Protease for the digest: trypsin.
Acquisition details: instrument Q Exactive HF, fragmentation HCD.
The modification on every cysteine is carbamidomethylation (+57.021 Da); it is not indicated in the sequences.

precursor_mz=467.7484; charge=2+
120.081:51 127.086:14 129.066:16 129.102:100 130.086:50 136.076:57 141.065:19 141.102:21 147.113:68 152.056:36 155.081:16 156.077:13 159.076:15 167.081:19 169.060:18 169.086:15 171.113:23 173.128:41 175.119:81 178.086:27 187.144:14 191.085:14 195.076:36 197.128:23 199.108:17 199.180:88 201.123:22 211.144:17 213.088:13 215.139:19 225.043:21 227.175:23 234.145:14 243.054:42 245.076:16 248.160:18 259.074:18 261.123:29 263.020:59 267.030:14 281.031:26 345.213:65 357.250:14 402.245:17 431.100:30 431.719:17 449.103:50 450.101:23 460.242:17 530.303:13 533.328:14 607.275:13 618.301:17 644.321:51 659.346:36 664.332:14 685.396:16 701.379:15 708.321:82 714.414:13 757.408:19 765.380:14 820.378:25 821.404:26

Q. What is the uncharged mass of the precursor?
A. Evaluating 2 × (m/z − 1.00728) gives 933.482 Da.

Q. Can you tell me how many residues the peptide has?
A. 8 residues in total.

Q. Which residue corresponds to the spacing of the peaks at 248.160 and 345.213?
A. The step is 97.053; proline (P) has residue mass 97.053 and matches it.

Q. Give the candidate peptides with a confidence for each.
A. LLTM[+15.9949]DPTK (confidence 0.99)

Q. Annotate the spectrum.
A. 129.10 -> y_1-H2O, 130.09 -> y_1-NH3, 147.11 -> y_1, 199.18 -> a_2, 227.18 -> b_2, 248.16 -> y_2, 345.21 -> y_3, 460.24 -> y_4, 607.28 -> y_5, 644.32 -> y_6-CH4SO, 708.32 -> y_6, 757.41 -> y_7-CH4SO, 821.40 -> y_7

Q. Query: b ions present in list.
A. b2.